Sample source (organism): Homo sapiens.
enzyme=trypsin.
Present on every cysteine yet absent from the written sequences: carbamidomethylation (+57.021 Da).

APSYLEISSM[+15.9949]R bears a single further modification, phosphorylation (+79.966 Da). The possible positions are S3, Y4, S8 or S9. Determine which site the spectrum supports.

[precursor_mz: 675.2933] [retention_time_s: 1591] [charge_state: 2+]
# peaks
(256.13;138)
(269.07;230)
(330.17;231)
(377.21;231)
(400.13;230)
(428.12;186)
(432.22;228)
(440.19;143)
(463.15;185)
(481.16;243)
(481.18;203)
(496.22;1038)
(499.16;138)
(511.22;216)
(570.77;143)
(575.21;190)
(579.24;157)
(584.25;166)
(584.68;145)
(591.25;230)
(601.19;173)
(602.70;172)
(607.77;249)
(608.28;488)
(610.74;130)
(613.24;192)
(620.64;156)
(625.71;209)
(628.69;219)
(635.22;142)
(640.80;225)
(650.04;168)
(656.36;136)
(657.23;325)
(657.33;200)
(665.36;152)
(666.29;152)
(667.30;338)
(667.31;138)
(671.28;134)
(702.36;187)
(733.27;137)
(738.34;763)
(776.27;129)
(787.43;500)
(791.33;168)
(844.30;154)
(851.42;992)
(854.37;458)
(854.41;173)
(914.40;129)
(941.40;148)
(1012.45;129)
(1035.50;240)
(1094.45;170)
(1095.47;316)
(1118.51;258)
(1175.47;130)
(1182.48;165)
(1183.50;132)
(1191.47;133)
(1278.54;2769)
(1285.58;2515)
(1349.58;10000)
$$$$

A fit to b3+ at 256.13 and y8+ at 1094.45 is obtained with Y4 and not with S3. A modification at Y4 accounts for y4+ at 496.22, y6+ at 738.34 and y7+ at 851.42, whereas one at S8 does not. Y4 accounts for y4+ at 496.22, y6+ at 738.34 and y7+ at 851.42, which S9 cannot do. Y4 carries the modification: APSY[+79.9663]LEISSM[+15.9949]R.

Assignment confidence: 0.99
Marked peaks: {"y4+": 496.22, "y6+": 738.34, "y7+": 851.42, "y8+": 1094.45, "y9++": 591.25, "y10+": 1278.54, "b3+": 256.13, "b4+": 499.16, "b7+": 854.37, "b8+": 941.40, "b10+": 1175.47, "y4-CH4SO+": 432.22, "y7-CH4SO+": 787.43, "prec-H2O++": 666.29, "prec+": 1349.58, "int(EIS)": 330.17, "int(PSY[+79.9663])": 428.12}